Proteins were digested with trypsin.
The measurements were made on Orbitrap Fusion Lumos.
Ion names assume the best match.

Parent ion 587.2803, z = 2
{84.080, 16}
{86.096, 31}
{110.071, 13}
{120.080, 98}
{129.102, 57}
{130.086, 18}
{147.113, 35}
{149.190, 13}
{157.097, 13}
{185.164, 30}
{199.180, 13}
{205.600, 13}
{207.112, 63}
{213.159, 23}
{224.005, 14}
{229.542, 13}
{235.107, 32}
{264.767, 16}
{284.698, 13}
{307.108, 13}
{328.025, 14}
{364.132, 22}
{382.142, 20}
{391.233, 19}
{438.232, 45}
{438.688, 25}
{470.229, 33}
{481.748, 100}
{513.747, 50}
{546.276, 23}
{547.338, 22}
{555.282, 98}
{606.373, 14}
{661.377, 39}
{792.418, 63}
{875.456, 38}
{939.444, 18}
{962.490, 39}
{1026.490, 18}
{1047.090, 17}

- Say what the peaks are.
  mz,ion
147.11,y1 +K
391.23,y3 +PF
547.34,y4 +R
661.38,y5 +N
792.42,y6 +M
939.44,y7 +M[+15.9949]
470.23,y7++
1026.49,y8 +S
513.75,y8++
235.11,b2 +FS
382.14,b3 +M[+15.9949]
129.10,y1-H2O
130.09,y1-NH3
875.46,y7-CH4SO
438.23,y7-CH4SO++
962.49,y8-CH4SO
481.75,y8-CH4SO++
364.13,b3-H2O
207.11,a2
555.28,precursor-CH4SO++
84.08,imm K-NH3
120.08,imm F

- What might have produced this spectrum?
  FSM[+15.9949]MNRPFK
Confidence: 99%

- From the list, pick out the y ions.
  y1, y3, y4, y5, y6, y7 and y8.

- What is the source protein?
  TonB-dependent receptor (CTM46_10115, A0A2D3LMQ5), residues 588 to 596; the same sequence is also encoded elsewhere (other genes: 10).